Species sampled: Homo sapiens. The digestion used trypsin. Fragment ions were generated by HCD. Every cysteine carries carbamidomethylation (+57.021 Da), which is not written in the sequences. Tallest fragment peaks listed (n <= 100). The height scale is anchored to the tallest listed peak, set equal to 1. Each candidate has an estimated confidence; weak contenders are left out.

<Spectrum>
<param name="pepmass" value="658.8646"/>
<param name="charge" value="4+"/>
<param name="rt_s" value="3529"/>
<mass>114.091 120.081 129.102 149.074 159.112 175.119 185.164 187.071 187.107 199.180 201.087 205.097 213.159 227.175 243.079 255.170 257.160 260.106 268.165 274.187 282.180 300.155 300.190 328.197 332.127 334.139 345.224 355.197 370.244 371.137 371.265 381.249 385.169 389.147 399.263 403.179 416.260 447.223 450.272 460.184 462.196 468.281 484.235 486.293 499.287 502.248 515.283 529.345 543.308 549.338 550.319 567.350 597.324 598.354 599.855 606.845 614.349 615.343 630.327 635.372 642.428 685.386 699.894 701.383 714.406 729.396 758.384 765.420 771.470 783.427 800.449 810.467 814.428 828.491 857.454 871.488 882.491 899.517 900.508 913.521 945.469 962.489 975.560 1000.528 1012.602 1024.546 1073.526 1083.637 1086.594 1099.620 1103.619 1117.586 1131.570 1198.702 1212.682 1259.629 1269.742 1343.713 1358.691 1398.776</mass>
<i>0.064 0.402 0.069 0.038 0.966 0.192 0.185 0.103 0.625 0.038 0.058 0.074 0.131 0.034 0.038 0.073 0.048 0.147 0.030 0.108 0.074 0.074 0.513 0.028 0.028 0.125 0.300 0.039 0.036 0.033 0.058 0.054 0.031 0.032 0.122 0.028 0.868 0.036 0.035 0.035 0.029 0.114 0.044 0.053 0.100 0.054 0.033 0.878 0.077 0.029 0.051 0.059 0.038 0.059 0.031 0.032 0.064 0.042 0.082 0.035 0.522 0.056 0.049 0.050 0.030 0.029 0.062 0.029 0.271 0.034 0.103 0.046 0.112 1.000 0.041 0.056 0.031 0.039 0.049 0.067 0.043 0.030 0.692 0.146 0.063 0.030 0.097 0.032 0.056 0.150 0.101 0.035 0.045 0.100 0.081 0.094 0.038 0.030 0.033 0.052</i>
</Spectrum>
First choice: SVLVSVSEVKAVAEMQFGELLAAVR
Estimated probability: 99%
Modifications: none | Monoisotopic mass: 2631.4306 Da | Backbone bonds with an ion: 20 of 24 | From protein: Tripartite motif-containing protein 16 (TRIM16, O95361) | Protein's organism: Homo sapiens | Stretches of unproven order: S1-V2, S7-V9, K10-A11
Annotation: y1 +R at 175.119 | y2 +V at 274.187 | y3 +A at 345.224 | y4 +A at 416.260 | y5 +L at 529.345 | y6 +L at 642.428 | y7 +E at 771.470 | y8 +G at 828.491 | y9 +F at 975.560 | y10 +Q at 1103.619 | y19++ at 1024.546 | y21++ +SV at 1117.586 | b2 +SV at 187.107 | b3 +L at 300.190 | b4 +V at 399.263 | b5 +S at 486.293 | b9 at 900.508 | b11++ +KA at 550.319 | b12 +V at 1198.702 | b12++ at 599.855 | b13 +A at 1269.742 | b13++ at 635.372 | b14 +E at 1398.776 | b14++ at 699.894 | b15++ +M at 765.420 | y2-NH3 at 257.160 | y3-NH3 at 328.197 | y10-NH3 at 1086.594 | y10-H2O++ at 543.308 | b3-H2O at 282.180 | b4-H2O at 381.249 | b5-H2O at 468.281 | b6-H2O at 567.350 | b8-H2O at 783.427 | b9-H2O at 882.491 | a2 at 159.112 | a4 at 371.265 | VL-CO internal at 185.164 | GE internal at 187.071 | LL-CO internal at 199.180 | AE internal at 201.087 | FG internal at 205.097 | VL internal at 213.159 | LL internal at 227.175 | MQ internal at 260.106 | VAE internal at 300.155 | AEM internal at 332.127 | FGE internal at 334.139 | KAVA internal at 370.244 | EMQ-H2O internal at 371.137 | EMQ internal at 389.147 | SVSE internal at 403.179 | FGEL internal at 447.223 | AEMQ internal at 460.184 | QFGE internal at 462.196 | imm. F at 120.081